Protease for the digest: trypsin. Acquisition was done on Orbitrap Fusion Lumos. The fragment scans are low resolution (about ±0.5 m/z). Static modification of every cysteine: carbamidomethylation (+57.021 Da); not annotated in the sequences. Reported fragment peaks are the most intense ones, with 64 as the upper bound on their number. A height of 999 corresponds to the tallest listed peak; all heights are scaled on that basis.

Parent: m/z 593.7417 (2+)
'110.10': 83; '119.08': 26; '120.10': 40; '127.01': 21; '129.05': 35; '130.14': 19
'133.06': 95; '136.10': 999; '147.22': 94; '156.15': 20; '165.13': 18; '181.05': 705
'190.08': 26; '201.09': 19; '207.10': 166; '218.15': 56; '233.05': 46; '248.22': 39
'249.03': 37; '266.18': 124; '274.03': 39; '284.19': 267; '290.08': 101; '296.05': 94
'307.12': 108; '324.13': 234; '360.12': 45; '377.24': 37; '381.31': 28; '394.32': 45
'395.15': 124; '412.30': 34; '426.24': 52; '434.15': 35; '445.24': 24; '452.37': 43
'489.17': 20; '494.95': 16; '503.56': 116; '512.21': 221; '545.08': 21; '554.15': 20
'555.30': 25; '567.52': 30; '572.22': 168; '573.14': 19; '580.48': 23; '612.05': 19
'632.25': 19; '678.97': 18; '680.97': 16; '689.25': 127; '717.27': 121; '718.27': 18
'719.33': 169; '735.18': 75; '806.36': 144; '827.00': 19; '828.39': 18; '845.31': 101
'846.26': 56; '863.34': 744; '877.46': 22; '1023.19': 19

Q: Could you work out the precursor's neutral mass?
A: Result 1185.469 Da; calc: (m/z − 1.00728) × 2.

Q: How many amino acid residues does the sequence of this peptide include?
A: It has 9 residues.

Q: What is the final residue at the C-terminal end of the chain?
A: K = lysine.

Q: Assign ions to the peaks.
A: 147.22 is y1 +K | 284.19 is y2 +H | 412.30 is y3 +Q | 572.22 is y4 +C | 719.33 is y5 +F | 360.12 is y5 2+ | 806.36 is y6 +S | 863.34 is y7 +G | 512.21 is y8 2+ +C | 324.13 is b2 +YC | 129.05 is y1-H2O | 266.18 is y2-H2O | 394.32 is y3-H2O | 555.30 is y4-NH3 | 845.31 is y7-H2O | 307.12 is b2-NH3 | 296.05 is a2 | 110.10 is imm H | 120.10 is imm F | 573.14 is y4 isotope

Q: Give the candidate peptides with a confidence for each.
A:
  YCGSFCQHK (confidence 0.99)